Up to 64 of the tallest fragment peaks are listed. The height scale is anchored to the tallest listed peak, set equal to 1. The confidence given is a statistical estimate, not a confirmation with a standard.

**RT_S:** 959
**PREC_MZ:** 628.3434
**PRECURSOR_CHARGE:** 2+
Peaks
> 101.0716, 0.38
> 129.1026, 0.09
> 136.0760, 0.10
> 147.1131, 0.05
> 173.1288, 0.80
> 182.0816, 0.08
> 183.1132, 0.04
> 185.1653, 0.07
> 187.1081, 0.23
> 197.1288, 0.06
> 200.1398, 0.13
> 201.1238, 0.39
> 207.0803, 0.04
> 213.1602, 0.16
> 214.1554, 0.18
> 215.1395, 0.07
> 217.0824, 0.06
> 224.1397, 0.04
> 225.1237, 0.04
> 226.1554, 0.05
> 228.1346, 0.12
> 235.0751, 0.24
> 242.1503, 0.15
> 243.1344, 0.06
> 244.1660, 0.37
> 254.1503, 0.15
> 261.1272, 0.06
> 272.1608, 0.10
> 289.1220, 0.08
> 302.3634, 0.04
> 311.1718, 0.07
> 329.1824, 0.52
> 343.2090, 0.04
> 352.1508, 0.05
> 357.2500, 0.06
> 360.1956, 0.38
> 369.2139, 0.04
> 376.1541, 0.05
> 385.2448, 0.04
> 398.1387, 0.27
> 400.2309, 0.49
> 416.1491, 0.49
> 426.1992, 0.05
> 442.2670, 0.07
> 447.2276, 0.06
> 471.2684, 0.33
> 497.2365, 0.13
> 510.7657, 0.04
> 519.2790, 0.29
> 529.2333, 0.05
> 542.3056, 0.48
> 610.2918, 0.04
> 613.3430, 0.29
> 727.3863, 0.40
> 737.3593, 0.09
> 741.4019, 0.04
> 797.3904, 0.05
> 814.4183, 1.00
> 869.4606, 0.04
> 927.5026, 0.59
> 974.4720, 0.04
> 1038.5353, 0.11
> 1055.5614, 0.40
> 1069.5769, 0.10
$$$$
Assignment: TVQLSNAAAGRPA [high]
Modifications: none; Formula: C52H90N18O18; Calculated monoisotopic mass: 1254.6680 Da; Intensity explained: 66%; Bond coverage: 10 of 12; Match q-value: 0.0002; Precursor neutral mass: 1254.672 Da; Peptide ends: one end was not made by the enzyme
Peaks accounted for: 187.11 y2; 343.21 y3; 400.23 y4; 471.27 y5; 542.31 y6; 613.34 y7; 727.39 y8; 814.42 y9; 927.50 y10; 1055.56 y11; 201.12 b2; 329.18 b3; 442.27 b4; 1069.58 b11; 797.39 y9-NH3; 1038.54 y11-NH3; 519.28 y11-H2O++; 183.11 b2-H2O; 311.17 b3-H2O; 173.13 a2; 200.14 int. VQ-CO; 214.16 int. QL-CO; 228.13 int. VQ; 242.15 int. QL; 101.07 imm Q

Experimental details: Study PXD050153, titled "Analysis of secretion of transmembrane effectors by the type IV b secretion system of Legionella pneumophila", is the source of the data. organism=Legionella pneumophila. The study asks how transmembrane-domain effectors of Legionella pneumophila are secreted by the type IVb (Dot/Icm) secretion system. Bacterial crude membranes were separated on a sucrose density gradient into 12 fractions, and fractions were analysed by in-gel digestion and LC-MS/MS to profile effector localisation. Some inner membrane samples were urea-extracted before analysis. The protease here was trypsin. Instrument used: Q Exactive. Fragmentation used: HCD.